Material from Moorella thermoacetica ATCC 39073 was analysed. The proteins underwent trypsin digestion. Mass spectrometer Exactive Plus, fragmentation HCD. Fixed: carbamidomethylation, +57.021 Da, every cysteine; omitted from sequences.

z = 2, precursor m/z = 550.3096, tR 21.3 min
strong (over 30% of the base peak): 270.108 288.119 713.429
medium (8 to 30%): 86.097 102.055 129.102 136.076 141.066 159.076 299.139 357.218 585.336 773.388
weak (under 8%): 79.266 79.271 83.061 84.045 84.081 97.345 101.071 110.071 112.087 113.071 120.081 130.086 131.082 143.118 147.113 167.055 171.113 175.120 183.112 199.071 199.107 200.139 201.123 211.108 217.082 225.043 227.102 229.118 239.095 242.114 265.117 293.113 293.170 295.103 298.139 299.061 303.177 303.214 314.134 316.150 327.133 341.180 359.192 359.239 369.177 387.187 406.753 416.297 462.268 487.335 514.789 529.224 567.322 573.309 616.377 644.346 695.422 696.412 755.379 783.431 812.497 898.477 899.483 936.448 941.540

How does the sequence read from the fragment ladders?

For the precursor at m/z 550.3096 in charge state 2+, the neutral mass is 1098.605 Da.

y series (read from the C-terminus; start 19.018, water plus a proton):
y1 147.113: +128.095 = K
y2 303.214: +156.101 = R
y3 416.297: +113.083 = L/I
y4 487.335: +71.038 = A
y5 616.377: +129.042 = E
y6 713.429: +97.052 = P
y7 812.497: +99.068 = V
y8 941.540: +129.043 = E
What remains between the final y ion and the whole peptide (MH+)? 158.07 = a gap consistent with A + S, or G + T

b series, N-terminal end first, starting from the mass of a proton (1.007):
b2 159.076: +158.069 = a gap consistent with A + S, or G + T
b3 288.119: +129.043 = E
b4 387.187: +99.068 = V

These singly charged ions give only part of the sequence: [158.069]EVPEALRK. I and L are not distinguished.

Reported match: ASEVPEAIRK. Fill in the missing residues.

158.069: AS, 158.069 by calculation
Calculated mass 1098.603 Da; observed 1098.605 Da.

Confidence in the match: 0.99
Matched peaks: imm. E-H2O 84.045; imm. K-NH3 84.081; imm. L/I 86.097; imm. E 102.055; imm. R-NH3 112.087; y1-H2O 129.102; y1-NH3 130.086; a2 131.082; b2-H2O 141.066; y1 147.113; b2 159.076; internal SE-H2O 199.071; internal PE-CO 199.107; internal EV-CO 201.123; internal EV-H2O 211.108; internal SE 217.082; internal PE 227.102; internal EV 229.118; b3-H2O 270.108; b3 288.119; internal PEA 298.139; y2 303.214; internal SEV 316.150; y6++ 357.218; a4 359.192; b4-H2O 369.177; b4 387.187; y7++ 406.753; y3 416.297; y8-H2O++ 462.268; y4 487.335; y9++ 514.789; internal PEAIR 567.322; y5 616.377; y6-H2O 695.422; y6 713.429; y7 812.497; y8 941.540
Probably co-isolated: YYEAGQVNR, 2+, precursor 550.26. Ions: y1 175.120; b2 327.133; y5 573.309; y6 644.346; y7 773.388; y8 936.448